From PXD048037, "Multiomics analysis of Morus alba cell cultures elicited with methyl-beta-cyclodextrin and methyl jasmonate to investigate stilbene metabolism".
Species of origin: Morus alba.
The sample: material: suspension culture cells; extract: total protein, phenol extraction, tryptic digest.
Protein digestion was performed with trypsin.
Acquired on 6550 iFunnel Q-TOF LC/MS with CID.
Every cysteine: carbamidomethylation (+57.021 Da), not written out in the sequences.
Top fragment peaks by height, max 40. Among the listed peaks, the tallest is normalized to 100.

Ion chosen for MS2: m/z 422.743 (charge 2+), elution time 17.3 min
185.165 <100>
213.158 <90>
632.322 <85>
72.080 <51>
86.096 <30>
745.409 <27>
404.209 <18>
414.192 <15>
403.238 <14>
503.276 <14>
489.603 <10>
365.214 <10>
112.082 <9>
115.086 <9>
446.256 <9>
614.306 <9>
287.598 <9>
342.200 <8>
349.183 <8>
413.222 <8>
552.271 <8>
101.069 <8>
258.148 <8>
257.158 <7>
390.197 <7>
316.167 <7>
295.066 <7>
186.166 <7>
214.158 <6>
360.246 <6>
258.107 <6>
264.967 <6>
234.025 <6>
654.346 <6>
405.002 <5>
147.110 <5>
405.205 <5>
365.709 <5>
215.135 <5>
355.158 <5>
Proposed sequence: VLEVEQK 95%
Calculated monoisotopic mass: 843.4702 Da
Backbone bonds with an ion: 5 of 6
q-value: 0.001
Order not fixed by the main ion series: E5-Q6
Fragment annotation:
147.11  y1
404.21  y3
503.28  y4
632.32  y5
745.41  y6
213.16  b2
342.20  b3
257.16  y2-H2O
258.15  y2-NH3
614.31  y5-H2O
185.17  a2
258.11  int EQ
72.08  immonium V
86.10  immonium L/I
101.07  immonium Q